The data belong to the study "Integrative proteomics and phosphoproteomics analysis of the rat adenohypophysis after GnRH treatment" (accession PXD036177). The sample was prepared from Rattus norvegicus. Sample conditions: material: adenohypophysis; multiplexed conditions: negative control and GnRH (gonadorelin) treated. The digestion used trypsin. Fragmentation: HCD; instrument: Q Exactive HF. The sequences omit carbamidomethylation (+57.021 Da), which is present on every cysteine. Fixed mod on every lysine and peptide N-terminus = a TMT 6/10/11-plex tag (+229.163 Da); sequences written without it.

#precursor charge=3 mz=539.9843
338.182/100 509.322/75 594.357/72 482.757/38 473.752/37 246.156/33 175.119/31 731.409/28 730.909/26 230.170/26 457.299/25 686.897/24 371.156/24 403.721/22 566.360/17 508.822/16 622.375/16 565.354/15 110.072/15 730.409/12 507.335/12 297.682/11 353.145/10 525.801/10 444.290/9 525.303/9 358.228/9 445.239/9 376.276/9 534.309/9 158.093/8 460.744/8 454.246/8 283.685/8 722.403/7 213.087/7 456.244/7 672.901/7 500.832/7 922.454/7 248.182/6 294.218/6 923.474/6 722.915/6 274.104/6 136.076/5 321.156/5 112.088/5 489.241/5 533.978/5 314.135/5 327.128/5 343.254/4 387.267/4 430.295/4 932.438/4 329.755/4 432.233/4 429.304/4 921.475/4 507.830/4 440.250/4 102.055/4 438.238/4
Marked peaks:
ion	m/z
y1	175.119
y2	246.156
y4	489.241
y8	932.438
b1 2+	294.218
b3 2+	387.267
b4 2+	444.290
b5 2+	500.832
b6 2+	565.354
b7 2+	622.375
b8 2+	686.897
y1-NH3	158.093
precursor-H2O 3+	533.978
precursor-NH3 3+	534.309
immonium E	102.055
immonium R-NH3	112.088
whole tag	230.170
Best hit: KVSNLENEAR
Assignment confidence: secure
Modified residues: only the fixed ones; Molecular formula: C63[13C]8H122N18[15N]2O22; Calculated mass: 1616.9252 Da; Error: +3.6 ppm; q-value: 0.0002; Order not fixed by the main ion series: none